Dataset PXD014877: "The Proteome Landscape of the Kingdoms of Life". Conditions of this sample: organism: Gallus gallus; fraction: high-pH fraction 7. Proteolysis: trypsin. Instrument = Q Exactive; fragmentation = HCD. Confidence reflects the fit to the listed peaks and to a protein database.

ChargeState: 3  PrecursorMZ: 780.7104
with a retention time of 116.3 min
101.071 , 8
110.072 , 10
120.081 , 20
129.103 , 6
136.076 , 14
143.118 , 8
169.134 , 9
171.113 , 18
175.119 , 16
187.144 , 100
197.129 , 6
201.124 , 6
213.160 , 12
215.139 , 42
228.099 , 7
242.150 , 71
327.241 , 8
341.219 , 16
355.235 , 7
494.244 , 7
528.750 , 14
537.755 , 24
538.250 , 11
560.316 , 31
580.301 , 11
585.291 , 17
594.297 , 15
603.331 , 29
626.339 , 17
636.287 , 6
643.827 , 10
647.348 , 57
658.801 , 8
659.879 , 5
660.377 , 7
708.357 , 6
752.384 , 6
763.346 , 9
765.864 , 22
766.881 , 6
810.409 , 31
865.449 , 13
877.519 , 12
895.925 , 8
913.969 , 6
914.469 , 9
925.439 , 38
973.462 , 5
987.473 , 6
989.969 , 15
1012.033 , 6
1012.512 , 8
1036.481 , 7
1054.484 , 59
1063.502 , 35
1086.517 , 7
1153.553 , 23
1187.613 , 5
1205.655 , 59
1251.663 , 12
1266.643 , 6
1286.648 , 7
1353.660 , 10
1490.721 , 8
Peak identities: 175.119 [y1+ +R], 560.316 [y6+], 647.348 [y7+ +S], 810.409 [y8+ +Y], 925.439 [y9+ +D], 1054.484 [y10+ +E], 1153.553 [y11+ +V], 1266.643 [y12+ +L], 1353.660 [y13+ +S], 1490.721 [y14+ +H], 895.925 [y16++ +HY], 989.969 [y18++ +ST], 1063.502 [y19++ +F], 215.139 [b2+ +TL], 987.473 [b8+], 494.244 [b8++], 537.755 [b9++ +S], 594.297 [b10++ +L], 1286.648 [b11+ +V], 643.827 [b11++], 708.357 [b12++ +E], 765.864 [b13++ +D], 1036.481 [y10-H2O+], 197.129 [b2-H2O+], 528.750 [b9-H2O++], 585.291 [b10-H2O++], 187.144 [a2+], 143.118 [int(AV-CO)], 171.113 [int(AV)], 201.124 [int(SL)], 213.160 [int(LV)], 242.150 [int(AAV)], 110.072 [imm. H], 120.081 [imm. F], 136.076 [imm. Y]
Top candidate: TLFSTHYHSLVEDYSGSAAVR, 0.99
Modifications: none | Chemical formula: C104H154N28O34 | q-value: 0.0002 | From protein: DNA mismatch repair protein Msh6 (MSH6, E1BYJ2) | Organism: Gallus gallus | Measured neutral mass: 2339.109 Da | Stretches of unproven order: T1-L2, S4-T5, H6-Y7, G16-V20